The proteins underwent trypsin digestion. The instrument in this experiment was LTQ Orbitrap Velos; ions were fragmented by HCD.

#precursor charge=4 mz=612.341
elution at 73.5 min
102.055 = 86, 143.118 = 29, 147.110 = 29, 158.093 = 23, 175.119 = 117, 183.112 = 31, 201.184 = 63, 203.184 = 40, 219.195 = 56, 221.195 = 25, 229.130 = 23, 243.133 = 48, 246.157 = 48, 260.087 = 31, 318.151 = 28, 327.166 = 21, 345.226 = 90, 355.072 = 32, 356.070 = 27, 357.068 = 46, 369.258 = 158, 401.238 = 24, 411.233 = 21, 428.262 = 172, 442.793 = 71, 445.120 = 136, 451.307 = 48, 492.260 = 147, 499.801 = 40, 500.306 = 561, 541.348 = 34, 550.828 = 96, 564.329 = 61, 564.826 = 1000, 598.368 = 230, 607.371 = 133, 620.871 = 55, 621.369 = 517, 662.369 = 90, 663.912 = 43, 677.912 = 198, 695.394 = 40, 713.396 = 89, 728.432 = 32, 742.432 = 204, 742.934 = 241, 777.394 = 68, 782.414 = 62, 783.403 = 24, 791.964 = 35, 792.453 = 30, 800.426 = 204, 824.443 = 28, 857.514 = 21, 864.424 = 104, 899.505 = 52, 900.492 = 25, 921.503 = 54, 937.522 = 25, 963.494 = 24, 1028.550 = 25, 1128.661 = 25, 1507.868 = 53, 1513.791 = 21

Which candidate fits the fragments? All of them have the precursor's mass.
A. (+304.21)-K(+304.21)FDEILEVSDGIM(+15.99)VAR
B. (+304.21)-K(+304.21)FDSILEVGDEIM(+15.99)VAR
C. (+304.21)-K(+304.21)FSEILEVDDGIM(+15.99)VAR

Option: A; peptide: (+304.21)-K(+304.21)FDEILEVSDGIM(+15.99)VAR.

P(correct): 99%
Labelled peaks: y1 (175.119); y2 (246.157); y3 (345.226); y4 (492.260); y6 (662.369); y7 (777.394); y8 (864.424); y9 (963.494); b1 2+ (369.258); b2 2+ (442.793); b3 2+ (500.306); b4 (1128.661); b4 2+ (564.826); b5 2+ (621.369); b6 2+ (677.912); b7 2+ (742.432); b8 2+ (791.964); b11 2+ (921.503); y1-NH3 (158.093); y2-NH3 (229.130); y4-CH4SO (428.262); y5-CH4SO (541.348); y6-CH4SO (598.368); y7-CH4SO (713.396); y8-CH4SO (800.426); y9-CH4SO (899.505); internal EI (243.133); internal SDG (260.087); internal GIM(+15.99) (318.151); Imm-E (102.055); b7 2+ isotope (742.934); b8 2+ isotope (792.453)